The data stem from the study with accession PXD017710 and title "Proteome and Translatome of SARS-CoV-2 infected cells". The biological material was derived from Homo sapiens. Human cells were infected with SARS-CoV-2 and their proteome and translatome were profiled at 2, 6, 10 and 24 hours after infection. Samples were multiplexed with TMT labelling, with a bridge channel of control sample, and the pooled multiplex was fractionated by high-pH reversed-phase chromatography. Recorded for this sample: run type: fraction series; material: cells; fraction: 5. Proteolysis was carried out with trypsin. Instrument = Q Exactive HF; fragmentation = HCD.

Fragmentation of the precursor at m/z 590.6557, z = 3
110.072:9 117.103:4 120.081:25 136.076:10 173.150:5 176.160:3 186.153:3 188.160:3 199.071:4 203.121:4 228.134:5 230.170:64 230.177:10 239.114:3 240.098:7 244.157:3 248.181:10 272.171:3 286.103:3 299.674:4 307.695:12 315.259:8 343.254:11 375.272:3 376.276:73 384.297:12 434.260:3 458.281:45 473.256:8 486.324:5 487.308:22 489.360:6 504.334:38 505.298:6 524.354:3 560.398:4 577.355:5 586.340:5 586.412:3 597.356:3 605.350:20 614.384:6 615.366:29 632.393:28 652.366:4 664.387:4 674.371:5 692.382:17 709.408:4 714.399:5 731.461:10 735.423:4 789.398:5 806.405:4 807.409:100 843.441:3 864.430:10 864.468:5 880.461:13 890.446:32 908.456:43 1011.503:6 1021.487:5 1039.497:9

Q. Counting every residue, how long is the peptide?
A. It has 11 residues.

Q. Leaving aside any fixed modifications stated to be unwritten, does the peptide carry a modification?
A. Yes, specifically a TMT 6/10/11-plex tag on the N-terminus and a TMT 6/10/11-plex tag on K11.

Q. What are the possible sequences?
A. (tmt)-LDFSDTMVQQK(tmt)
Confidence: confident

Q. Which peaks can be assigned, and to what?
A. 376.276 is y1+, 504.334 is y2+, 632.393 is y3+, 731.461 is y4+, 343.254 is b1+, 458.281 is b2+, 605.350 is b3+, 692.382 is b4+, 807.409 is b5+, 908.456 is b6+, 1039.497 is b7+, 486.324 is y2-H2O+, 487.308 is y2-NH3+, 244.157 is y2-NH3++, 614.384 is y3-H2O+, 615.366 is y3-NH3+, 674.371 is b4-H2O+, 789.398 is b5-H2O+, 890.446 is b6-H2O+, 1021.487 is b7-H2O+, 315.259 is a1+, 577.355 is a3+, 664.387 is a4+, 880.461 is a6+, 1011.503 is a7+, 228.134 is int VQ, 120.081 is imm(F), 230.170 is tag ion
Probable second peptide in the scan: (tmt)-DQLQEQLQALK(tmt), 3+, precursor 591.35. Ions: 473.256 is b2+, 489.360 is y2+, 560.398 is y3+, 586.340 is b3+, 714.399 is b4+, 843.441 is b5+